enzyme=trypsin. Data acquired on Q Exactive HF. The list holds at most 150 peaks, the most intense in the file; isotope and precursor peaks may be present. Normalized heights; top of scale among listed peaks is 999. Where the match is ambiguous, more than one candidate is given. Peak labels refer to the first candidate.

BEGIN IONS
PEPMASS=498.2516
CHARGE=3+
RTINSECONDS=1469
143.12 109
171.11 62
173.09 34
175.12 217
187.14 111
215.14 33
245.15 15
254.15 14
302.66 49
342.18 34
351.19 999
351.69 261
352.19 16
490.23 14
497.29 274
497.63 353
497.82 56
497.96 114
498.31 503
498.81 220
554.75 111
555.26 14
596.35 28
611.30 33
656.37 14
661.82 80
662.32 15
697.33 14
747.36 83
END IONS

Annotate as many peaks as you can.
175.12 y1 +R, 245.15 y4++ +RSA, 302.66 y5++ +N[Deamidated], 351.19 y6++ +P, 490.23 y8++ +YD, 554.75 y9++ +E, 611.30 y10++ +I, 661.82 y11++ +T, 697.33 y12++ +A, 171.11 b2 +VA, 342.18 y6-H2O++, 254.15 b3-H2O, 143.12 a2, 173.09 int. AT, 187.14 int. TI-CO, 215.14 int. TI, 351.69 y6++ M+1, 352.19 y6++ M+2, 555.26 y9++ M+1, 662.32 y11++ M+1

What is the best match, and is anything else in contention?
VATIEYDPN[Deamidated]RSAR (prob. 98%)

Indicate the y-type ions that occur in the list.
y1, y4, y5, y6, y8, y9, y10, y11 and y12.

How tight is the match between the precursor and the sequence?
Theoretical m/z = 498.2512, thus error = +0.8 ppm.

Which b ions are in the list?
b2.